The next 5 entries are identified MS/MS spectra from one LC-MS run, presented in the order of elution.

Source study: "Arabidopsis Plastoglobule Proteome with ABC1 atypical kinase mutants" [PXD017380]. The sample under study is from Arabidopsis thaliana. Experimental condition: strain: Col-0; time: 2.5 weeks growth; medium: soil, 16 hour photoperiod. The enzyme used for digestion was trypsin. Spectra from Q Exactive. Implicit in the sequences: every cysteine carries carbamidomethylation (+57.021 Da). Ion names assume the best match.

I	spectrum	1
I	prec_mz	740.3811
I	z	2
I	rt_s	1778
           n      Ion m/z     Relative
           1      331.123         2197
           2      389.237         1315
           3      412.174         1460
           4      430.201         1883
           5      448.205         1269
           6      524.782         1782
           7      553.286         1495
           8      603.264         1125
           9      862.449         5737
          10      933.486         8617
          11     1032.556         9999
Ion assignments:
y3 +EIK: 389.237
y8: 862.449
y9 +A: 933.486
y10 +V: 1032.556
b5: 448.205
b4-H2O: 331.123
Best match: SSSSVVAGTDSIEIK, very likely
Molecular formula: C61H106N16O26 | Monoisotopic mass: 1478.7464 Da

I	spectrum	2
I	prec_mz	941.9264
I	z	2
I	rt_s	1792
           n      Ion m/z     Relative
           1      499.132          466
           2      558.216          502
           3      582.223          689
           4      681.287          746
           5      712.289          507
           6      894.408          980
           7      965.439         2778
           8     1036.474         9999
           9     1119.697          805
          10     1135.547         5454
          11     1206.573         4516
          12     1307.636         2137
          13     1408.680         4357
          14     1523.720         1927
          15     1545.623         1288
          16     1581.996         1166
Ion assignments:
y4: 582.223
y5 +V: 681.287
y7 +NV: 894.408
y8 +A: 965.439
y9 +A: 1036.474
y10 +V: 1135.547
y11 +A: 1206.573
y12 +T: 1307.636
y13 +T: 1408.680
y14 +D: 1523.720
b6-H2O: 558.216
Best match: GTNSDTTAVAANVVM(diox)DER, very likely
Molecular formula: C73H123N23O33S | Monoisotopic mass: 1881.8374 Da

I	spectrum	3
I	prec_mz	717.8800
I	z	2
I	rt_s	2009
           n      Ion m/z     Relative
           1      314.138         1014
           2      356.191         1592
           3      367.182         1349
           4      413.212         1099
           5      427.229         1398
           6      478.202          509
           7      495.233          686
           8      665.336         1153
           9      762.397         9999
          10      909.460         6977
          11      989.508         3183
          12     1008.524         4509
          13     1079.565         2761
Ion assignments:
y5: 495.233
y7 +GL: 665.336
y8 +P: 762.397
y9 +F: 909.460
y10 +V: 1008.524
y11 +A: 1079.565
b3 +INQ: 356.191
b4 +A: 427.229
y5-NH3: 478.202
internal-NQAV: 413.212
Best match: INQAVFPGLQGGPH, very likely
Molecular formula: C65H99N19O18 | Monoisotopic mass: 1433.7415 Da

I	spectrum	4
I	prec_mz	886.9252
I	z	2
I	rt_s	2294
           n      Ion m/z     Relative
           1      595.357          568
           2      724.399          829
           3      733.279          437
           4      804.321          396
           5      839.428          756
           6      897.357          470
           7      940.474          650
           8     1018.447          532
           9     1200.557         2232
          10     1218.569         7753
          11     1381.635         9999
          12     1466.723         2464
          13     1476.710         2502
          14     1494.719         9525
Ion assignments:
b7: 724.399
b8 +D: 839.428
b9 +T: 940.474
b11 +YD: 1218.569
b12 +Y: 1381.635
b13 +L: 1494.719
b11-H2O: 1200.557
b13-H2O: 1476.710
a13: 1466.723
Best match: SLLTAHTDTYDYLPY, very likely
Molecular formula: C82H117N17O27 | Monoisotopic mass: 1771.8305 Da

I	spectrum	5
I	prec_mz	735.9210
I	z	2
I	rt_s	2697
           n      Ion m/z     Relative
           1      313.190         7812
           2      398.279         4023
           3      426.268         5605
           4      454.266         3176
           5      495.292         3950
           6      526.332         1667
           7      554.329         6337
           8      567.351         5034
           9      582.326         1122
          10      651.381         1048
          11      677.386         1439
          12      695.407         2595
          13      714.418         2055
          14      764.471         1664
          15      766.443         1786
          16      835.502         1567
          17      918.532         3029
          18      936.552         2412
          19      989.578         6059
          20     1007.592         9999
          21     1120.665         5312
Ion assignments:
b4: 313.190
b5 +L: 426.268
b6 +Q: 554.329
b7 +P: 651.381
b8 +I: 764.471
b9 +A: 835.502
b10 +T: 936.552
b11 +A: 1007.592
b12 +L: 1120.665
b10-H2O: 918.532
b11-H2O: 989.578
a5: 398.279
a6: 526.332
internal-PIATA: 454.266
internal-PIATAL: 567.351
Best match: AGLALQPIATALFAN, near certain
Molecular formula: C68H111N17O19 | Monoisotopic mass: 1469.8242 Da